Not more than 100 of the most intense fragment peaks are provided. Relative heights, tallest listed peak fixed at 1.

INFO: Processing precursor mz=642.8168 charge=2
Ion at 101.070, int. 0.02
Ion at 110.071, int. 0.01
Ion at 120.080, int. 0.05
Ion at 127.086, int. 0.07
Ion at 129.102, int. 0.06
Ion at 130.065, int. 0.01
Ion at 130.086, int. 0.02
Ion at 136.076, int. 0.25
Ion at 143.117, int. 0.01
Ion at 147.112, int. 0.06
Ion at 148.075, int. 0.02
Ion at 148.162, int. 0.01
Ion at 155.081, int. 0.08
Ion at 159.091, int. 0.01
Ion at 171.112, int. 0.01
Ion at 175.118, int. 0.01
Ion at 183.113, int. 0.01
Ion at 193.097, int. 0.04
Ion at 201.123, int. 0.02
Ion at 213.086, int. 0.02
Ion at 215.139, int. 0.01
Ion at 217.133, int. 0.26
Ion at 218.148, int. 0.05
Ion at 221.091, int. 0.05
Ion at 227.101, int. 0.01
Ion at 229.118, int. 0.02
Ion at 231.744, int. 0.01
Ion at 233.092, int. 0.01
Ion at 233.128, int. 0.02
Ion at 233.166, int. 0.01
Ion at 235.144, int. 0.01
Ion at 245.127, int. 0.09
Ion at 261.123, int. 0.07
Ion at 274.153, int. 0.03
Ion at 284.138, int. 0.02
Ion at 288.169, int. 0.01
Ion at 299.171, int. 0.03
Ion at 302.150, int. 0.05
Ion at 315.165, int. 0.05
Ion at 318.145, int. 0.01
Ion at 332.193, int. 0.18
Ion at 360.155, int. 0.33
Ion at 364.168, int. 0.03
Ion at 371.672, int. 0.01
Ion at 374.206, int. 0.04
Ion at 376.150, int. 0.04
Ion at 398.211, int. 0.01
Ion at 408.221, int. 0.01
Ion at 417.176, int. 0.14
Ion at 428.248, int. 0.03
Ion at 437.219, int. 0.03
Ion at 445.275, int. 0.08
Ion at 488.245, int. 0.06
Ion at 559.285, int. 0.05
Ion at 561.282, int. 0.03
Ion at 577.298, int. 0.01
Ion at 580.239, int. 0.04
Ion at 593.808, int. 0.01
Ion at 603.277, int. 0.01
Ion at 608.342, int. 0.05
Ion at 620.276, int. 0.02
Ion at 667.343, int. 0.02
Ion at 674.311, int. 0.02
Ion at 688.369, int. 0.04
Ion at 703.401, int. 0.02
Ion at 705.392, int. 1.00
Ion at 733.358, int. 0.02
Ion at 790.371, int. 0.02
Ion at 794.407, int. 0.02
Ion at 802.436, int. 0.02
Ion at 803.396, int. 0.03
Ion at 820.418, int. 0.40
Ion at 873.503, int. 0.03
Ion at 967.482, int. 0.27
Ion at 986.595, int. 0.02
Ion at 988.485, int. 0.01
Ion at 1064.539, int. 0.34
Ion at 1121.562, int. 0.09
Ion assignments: imm F = 120.08, internal GP-CO = 127.09, y1-H2O = 129.10, y1-NH3 = 130.09, imm Y = 136.08, y1 = 147.11, internal GP = 155.08, a2 = 193.10, y2-NH3 = 201.12, internal DP = 213.09, internal PF-CO = 217.13, y2 = 218.15, b2 = 221.09, internal PY-CO = 233.13, internal PF = 245.13, internal PY = 261.12, internal INA = 299.17, internal GPF = 302.15, y3-NH3 = 315.17, b3 = 318.15, y3 = 332.19, internal PFD = 360.16, internal PYI = 374.21, internal DPY = 376.15, internal GPFD = 417.18, y4-NH3 = 428.25, y4 = 445.28, internal PYINA = 559.29, y10^2 = 561.28, b5 = 580.24, y5 = 608.34, y6-NH3 = 688.37, y6 = 705.39, internal PFDPYI = 733.36, y7-NH3 = 803.40, y7 = 820.42, y8 = 967.48, y9 = 1064.54, y10 = 1121.56
Putative IDs:
- YGPFDPYINAK (0.99)
Modifications: none | Monoisotopic mass: 1283.6186 Da | Mass error: +0.3 ppm | Explained intensity: 87% | Stretches of unproven order: none

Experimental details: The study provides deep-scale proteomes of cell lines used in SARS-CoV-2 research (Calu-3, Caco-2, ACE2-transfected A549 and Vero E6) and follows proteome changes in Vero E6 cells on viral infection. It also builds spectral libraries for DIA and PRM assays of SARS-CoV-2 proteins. Digestion enzyme: trypsin. Tandem mass spectra were obtained on Orbitrap Fusion Lumos.